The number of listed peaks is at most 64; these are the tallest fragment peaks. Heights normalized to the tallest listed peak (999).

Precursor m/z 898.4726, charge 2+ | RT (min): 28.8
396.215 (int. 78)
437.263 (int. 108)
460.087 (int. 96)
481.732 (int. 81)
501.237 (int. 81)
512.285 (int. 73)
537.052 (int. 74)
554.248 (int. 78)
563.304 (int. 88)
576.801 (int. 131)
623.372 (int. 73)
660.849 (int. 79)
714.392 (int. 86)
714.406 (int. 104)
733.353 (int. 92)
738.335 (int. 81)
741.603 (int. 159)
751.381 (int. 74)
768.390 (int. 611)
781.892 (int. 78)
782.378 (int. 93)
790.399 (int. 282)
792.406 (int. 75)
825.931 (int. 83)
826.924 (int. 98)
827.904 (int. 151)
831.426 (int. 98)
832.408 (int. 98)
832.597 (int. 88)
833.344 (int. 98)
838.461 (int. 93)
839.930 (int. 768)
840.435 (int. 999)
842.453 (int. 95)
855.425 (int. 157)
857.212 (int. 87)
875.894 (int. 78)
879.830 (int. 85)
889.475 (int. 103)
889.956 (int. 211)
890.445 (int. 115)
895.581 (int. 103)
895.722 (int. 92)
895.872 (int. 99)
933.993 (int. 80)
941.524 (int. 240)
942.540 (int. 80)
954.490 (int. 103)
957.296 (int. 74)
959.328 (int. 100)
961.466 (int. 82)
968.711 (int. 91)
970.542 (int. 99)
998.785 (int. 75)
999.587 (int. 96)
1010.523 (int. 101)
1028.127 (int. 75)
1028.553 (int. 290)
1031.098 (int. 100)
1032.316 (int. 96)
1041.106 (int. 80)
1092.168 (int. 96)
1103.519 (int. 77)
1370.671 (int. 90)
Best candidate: APKGFGGVQVSPPNENVV (0.90)
Chemical formula: C80H126N22O25 | Theoretical neutral mass: 1794.9264 Da | Precursor error: +2.3 ppm | Intensity explained: 48% | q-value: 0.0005 | Neutral mass: 1794.931 Da
Peak annotations: {"563.304": "b12^2+", "714.392": "b8", "768.390": "y7", "781.892": "b16-NH3^2+", "790.399": "b16^2+", "831.426": "b17-NH3^2+", "839.930": "b17^2+", "840.435": "b17^2+ M+1", "842.453": "b9", "855.425": "y8", "889.475": "precursor-H2O^2+", "889.956": "precursor-NH3^2+", "941.524": "b10", "954.490": "y9", "1028.553": "b11"}

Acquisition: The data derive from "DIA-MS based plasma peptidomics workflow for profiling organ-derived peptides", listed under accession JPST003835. In terms of species, the sample is from Mus musculus. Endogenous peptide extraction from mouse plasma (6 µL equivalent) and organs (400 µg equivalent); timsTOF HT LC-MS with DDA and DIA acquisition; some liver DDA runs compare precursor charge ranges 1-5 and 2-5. Sample conditions: material: pancreas; extract: endogenous peptide extract. Data were acquired on peptides that had not been treated with a protease. Instrument used: timsTOF HT.